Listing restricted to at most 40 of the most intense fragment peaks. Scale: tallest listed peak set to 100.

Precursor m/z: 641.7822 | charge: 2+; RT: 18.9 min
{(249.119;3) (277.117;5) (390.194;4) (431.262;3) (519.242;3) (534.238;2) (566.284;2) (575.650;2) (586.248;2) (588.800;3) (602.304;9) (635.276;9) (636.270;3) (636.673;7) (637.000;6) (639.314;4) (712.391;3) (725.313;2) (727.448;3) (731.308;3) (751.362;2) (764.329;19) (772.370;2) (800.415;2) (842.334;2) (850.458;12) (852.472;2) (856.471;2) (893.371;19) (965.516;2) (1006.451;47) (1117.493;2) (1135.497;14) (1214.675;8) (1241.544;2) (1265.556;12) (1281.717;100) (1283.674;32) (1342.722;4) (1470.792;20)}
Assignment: FELEETEEEK (0.99)
Mods: none; Formula: C55H83N11O24; Calculated monoisotopic mass: 1281.5612 Da; Intensity explained: 30%; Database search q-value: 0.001; Source protein: Histidine kinase/HSP90-like ATPase domain-containing protein (PDIGIT_LOCUS8746, A0A9W4XS87); Termini: one end was not made by the enzyme; Order taken from the database: E5-T6, E7-K10
Peak identities:
534.238  y_4
764.329  y_6 +ET
893.371  y_7 +E
1006.451  y_8 +L
1135.497  y_9 +E
277.117  b_2 +FE
519.242  b_4 +LE
1117.493  y_9-H2O
249.119  a_2

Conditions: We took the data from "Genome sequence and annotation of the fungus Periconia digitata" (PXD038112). This sample is of Periconia digitata origin. Mycelium ground in liquid nitrogen, sequential Tris/NaCl/urea/guanidine extraction, reduction, alkylation, trypsin digestion, C18 cleanup; nanoUHPLC timsTOF Pro PASEF DDA, Aurora C18 column, 57 min gradient. Sample details: strain: Y3 (CNCM I-4278); material: mycelium. Digest: trypsin. Recorded on timsTOF Pro.